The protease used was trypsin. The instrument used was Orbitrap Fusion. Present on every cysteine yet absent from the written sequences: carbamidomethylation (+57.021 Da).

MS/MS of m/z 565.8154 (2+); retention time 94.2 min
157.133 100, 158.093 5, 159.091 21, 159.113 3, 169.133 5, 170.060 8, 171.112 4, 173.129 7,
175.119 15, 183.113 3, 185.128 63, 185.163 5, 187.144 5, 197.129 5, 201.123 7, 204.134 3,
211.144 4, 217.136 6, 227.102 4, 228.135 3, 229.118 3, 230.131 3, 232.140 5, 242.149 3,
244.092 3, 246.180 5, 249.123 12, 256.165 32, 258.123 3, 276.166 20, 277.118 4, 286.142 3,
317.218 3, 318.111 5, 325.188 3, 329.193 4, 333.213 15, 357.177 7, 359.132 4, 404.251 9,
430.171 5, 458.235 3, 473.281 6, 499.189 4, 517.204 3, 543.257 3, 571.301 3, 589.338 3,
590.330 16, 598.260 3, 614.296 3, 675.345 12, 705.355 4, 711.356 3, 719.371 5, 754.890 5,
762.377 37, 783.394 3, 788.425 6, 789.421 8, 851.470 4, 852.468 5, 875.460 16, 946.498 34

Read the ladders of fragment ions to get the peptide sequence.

Neutral precursor mass: 1129.616 Da, from m/z 565.8154 at charge 2+.

y series, read from the C-terminus, beginning at water plus a proton (19.018):
y2 246.180: +227.162 = a gap, perhaps K + V
y3 333.213: +87.033 = S
y4 404.251: +71.038 = A
y5 590.330: +186.079 = W
y6 705.355: +115.025 = D
y7 762.377: +57.022 = G
y8 875.460: +113.083 = L/I
y9 946.498: +71.038 = A
Gap between the last y ion and the whole peptide (MH+): 184.13 = a gap, perhaps A + L/I

b ions: N-terminus first, starting mass one proton (1.007):
b2 185.128: +184.121 = a gap, perhaps A + L/I
b3 256.165: +71.037 = A

From these steps alone: [184.121 Da]ALGDWAS[227.162 Da]. Read L as L or I.

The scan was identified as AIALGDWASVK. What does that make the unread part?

184.121 Da is AI, whose residues add up to 184.121.
227.162 Da is VK, whose residues add up to 227.163.
Calculated mass 1129.613 Da; observed 1129.616 Da.

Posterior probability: 0.99
Marked peaks: a2 (157.133) | b2 (185.128) | y7 (762.377) | y9 (946.498) | b3 (256.165) | Imm-W (159.091) | y8 (875.460) | y5 (590.330) | y3 (333.213) | y4 (404.251) | ALGD internal (357.177) | GDWA internal (430.171) | y2 (246.180) | LG internal (171.112) | GDW internal (359.132) | y6 (705.355) | ALG internal (242.149) | LGD internal (286.142) | WA internal (258.123)